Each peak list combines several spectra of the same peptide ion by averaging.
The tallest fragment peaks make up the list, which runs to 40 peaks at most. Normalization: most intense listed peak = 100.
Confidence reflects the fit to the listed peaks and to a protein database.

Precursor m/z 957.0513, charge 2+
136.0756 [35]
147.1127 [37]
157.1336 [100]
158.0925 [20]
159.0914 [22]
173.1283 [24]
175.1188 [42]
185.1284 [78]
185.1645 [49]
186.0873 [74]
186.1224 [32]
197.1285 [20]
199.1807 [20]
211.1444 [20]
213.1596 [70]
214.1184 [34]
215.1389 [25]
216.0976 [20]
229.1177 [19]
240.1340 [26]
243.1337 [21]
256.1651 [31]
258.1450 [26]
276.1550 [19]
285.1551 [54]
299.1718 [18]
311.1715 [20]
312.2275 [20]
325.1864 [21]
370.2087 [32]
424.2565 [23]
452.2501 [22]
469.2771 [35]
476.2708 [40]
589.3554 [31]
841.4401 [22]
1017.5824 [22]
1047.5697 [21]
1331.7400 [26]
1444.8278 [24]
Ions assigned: 147.11 is y1 +K | 276.16 is y2 +E | 476.27 is y4 +SL | 589.36 is y5 +L | 1017.58 is y9 | 1331.74 is y12 +TNV | 1444.83 is y13 +L | 185.13 is b2 +AI | 256.17 is b3 +A | 370.21 is b4 +N | 469.28 is b5 +V | 258.15 is y2-H2O | 452.25 is b5-NH3 | 157.13 is a2 | 158.09 is internal AN-CO | 185.16 is internal VL-CO | 186.09 is internal AN | 186.12 is internal NV-CO | 197.13 is internal LT-H2O | 213.16 is internal VL | 214.12 is internal NV | 215.14 is internal LT | 216.10 is internal TN | 243.13 is internal LE | 285.16 is internal ANV | 299.17 is internal IAN
Plausible peptides:
#1 AIANVLTNVDSLILSLEK 99%
PTMs: none
Elemental formula: C85H149N21O28
Bond coverage: 10 of 17
Order not fixed by the main ion series: A1-I2, T7-V9, D10-I13, S15-L16

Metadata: Sample species: Escherichia coli. These are HCD spectra.